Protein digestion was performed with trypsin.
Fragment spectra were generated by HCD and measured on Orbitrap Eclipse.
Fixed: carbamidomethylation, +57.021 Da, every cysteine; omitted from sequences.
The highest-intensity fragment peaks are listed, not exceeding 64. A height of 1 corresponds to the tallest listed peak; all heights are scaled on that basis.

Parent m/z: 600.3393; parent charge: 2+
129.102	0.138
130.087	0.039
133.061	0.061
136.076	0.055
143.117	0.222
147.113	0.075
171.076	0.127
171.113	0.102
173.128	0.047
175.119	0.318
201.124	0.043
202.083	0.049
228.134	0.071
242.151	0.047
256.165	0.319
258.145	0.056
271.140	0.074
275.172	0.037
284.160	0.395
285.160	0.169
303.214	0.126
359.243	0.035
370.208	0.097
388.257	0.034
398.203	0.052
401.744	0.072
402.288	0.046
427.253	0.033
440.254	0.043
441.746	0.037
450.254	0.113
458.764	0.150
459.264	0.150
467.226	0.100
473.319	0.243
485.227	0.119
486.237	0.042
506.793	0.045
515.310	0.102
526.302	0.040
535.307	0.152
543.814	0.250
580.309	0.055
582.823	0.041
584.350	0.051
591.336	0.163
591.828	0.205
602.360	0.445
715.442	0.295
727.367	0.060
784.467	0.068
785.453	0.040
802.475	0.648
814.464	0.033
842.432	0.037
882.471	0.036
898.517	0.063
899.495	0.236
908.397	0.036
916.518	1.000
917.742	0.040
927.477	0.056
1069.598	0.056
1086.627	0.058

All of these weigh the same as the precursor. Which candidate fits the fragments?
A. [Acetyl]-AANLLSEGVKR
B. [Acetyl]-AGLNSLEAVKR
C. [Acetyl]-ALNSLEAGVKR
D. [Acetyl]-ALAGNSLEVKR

[Acetyl]-AGLNSLEAVKR, labeled B. Count the b and y ions that match: 5 for A, 16 for B, 5 for C and 5 for D.

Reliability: firm
Ions assigned: 143.117 GL-CO internal | 171.076 b2 | 171.113 GL internal | 173.128 SL-CO internal | 175.119 y1 | 201.124 SL internal | 202.083 NS internal | 228.134 LN internal | 256.165 a3 | 284.160 b3 | 303.214 y2 | 370.208 a4 | 398.203 b4 | 401.744 y7^2 | 450.254 y8-NH3^2 | 458.764 y8^2 | 459.264 y8^2+i | 467.226 b5-H2O | 473.319 y4 | 506.793 y9-NH3^2 | 515.310 y9^2 | 535.307 y10-NH3^2 | 543.814 y10^2 | 580.309 b6-H2O | 584.350 y5-H2O | 591.336 precursor-H2O^2 | 591.828 precursor-NH3^2 | 602.360 y5 | 715.442 y6 | 727.367 b7 | 784.467 y7-H2O | 785.453 y7-NH3 | 802.475 y7 | 898.517 y8-H2O | 899.495 y8-NH3 | 916.518 y8 | 1069.598 y10-NH3 | 1086.627 y10